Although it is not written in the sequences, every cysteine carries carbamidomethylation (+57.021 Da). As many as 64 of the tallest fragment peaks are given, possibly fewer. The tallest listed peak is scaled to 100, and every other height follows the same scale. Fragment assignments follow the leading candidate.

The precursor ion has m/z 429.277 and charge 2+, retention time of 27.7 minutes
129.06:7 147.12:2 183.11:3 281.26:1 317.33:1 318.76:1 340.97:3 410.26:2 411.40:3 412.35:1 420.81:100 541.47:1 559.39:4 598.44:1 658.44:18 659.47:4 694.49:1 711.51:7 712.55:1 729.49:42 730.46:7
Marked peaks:
729.49 → y7
658.44 → y6
730.46 → y7 isotope
129.06 → y1-H2O
659.47 → y6 isotope
559.39 → y5
183.11 → b2-NH3
411.40 → b4-NH3
147.12 → y1
410.26 → b4-H2O
317.33 → y3
281.26 → b3-H2O
694.49 → b7-NH3
598.44 → b6
Likeliest peptide: KAVELGLK
Estimated confidence: very high, 99%
Mods: none | Elemental formula: C39H72N10O11 | Calculated monoisotopic mass: 856.5382 Da | Bonds covered: 6 of 7 | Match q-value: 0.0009 | From protein: Aconitate hydratase A (citB, P09339) | Protein positions: 468-475 | Observed mass: 856.539 Da

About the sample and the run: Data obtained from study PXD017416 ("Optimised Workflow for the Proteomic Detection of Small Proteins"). The biological material was derived from Bacillus subtilis subsp. subtilis str. 168. The sample: strain: 168 trp+; material: cells; extract: trypsin digest; method: LTQ Orbitrap Elite, CID. Digestion was done with trypsin. MS2 fragmentation method: CID. MS2 resolution: low (0.5 m/z tolerance).